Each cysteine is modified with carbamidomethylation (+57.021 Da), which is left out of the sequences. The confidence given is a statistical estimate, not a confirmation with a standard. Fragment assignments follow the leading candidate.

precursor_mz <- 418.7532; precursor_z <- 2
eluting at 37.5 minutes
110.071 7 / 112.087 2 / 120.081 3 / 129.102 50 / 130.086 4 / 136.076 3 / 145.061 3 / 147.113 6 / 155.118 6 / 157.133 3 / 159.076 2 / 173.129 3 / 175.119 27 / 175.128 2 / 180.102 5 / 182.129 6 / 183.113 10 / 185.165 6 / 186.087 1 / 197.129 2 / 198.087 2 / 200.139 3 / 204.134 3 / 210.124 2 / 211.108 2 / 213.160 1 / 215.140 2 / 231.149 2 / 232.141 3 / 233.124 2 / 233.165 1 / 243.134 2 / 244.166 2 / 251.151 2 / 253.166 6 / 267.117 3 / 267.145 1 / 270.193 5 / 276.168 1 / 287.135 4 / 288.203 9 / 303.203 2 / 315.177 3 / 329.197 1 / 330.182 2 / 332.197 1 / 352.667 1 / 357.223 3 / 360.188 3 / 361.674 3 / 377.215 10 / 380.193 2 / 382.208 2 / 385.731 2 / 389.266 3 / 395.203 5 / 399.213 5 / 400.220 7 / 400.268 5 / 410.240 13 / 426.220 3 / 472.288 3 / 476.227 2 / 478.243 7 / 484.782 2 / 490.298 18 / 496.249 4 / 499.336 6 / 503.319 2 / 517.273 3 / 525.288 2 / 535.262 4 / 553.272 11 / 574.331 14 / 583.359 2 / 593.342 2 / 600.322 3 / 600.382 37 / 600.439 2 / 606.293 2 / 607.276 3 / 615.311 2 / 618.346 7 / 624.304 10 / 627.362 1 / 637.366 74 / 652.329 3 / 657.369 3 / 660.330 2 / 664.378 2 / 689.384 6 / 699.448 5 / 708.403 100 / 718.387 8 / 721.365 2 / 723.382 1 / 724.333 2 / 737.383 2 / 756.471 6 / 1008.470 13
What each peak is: 112.09 = Imm-R-17, 120.08 = Imm-F, 175.12 = y1, 182.13 = b2-18, 183.11 = b2-17, 197.13 = internal-IT-18, 200.14 = b2, 215.14 = internal-IT, 276.17 = y2, 329.20 = b3-18, 330.18 = b3-17, 332.20 = internal-AFI, 360.19 = y3-17, 377.22 = y3, 410.24 = p-17^2, 472.29 = y4-18, 490.30 = y4, 637.37 = y5, 708.40 = y6
Suggested sequence: KAFITTR
Reliability: almost certain
Modified residues: none | Calculated mass: 835.4916 Da | Matched intensity: 42% | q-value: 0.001 | Neutral mass: 835.492 Da | Stretches of unproven order: none

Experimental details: Proteins were proteolysed with trypsin. Measurements were performed with Orbitrap Exploris 480 as the instrument.